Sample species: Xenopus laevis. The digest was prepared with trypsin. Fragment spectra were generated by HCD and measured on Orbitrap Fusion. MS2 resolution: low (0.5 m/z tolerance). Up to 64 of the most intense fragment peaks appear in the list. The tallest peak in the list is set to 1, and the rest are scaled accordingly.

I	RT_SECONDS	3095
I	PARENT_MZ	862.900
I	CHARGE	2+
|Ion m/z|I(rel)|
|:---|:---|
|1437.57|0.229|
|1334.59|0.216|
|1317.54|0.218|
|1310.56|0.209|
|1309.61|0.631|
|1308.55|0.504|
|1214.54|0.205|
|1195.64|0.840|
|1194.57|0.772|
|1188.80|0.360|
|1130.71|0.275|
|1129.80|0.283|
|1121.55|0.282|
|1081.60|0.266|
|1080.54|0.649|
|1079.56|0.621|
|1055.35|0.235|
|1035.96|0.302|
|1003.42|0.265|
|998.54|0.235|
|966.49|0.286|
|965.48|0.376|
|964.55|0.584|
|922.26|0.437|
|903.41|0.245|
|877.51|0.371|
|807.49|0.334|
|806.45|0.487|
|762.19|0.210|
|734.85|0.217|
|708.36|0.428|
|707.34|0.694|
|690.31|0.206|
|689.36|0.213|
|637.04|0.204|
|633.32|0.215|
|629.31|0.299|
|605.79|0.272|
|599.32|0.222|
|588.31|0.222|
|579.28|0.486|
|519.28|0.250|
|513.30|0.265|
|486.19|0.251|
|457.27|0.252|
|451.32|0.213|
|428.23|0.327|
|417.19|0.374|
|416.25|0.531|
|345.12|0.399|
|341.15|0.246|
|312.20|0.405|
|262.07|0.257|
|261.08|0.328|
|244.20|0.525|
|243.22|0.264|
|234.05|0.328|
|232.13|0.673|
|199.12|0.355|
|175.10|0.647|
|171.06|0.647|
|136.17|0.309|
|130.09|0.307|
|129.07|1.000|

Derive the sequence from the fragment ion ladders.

The precursor sits at m/z 862.900 with charge 2+, so the neutral mass is 1723.785 Da.

Take water plus a proton (19.018) as the start and read the y series from the C-terminus:
y1 175.10: +156.08 = R
y2 232.13: +57.03 = G
y3 345.12: +112.99 = L/I
y4 416.25: +71.13 = A
y5 579.28: +163.03 = Y
y6 707.34: +128.06 = K/Q
y7 806.45: +99.11 = V
y8 877.51: +71.06 = A
y9 964.55: +87.04 = S
y10 1079.56: +115.01 = D
y11 1194.57: +115.01 = D
y12 1308.55: +113.98 = N
y13 1437.57: +129.02 = E
Remaining mass between the last y ion and MH+: 287.22 = possibly M + R, or T + W

These singly charged ions give only part of the sequence: [gap 287.22]ENDDSAV(K/Q)YALGR. Read L as L or I.

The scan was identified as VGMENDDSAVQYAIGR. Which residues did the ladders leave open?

287.22 = VGM (calculated 287.130)
Its calculated mass is 1723.784 Da, and the precursor gives 1723.785.

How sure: very high, 99%
Annotation: {"a2": 129.07, "imm. Y": 136.17, "y1": 175.10, "y2": 232.13, "y3": 345.12, "y4": 416.25, "b5-H2O": 513.30, "y5": 579.28, "b6-NH3": 629.31, "y6-H2O": 689.36, "y6": 707.34, "y7": 806.45, "y8": 877.51, "y9": 964.55, "y9 isotope": 965.48, "y10": 1079.56, "y11": 1194.57, "y12": 1308.55, "b12": 1309.61, "b12 isotope": 1310.56, "y13": 1437.57}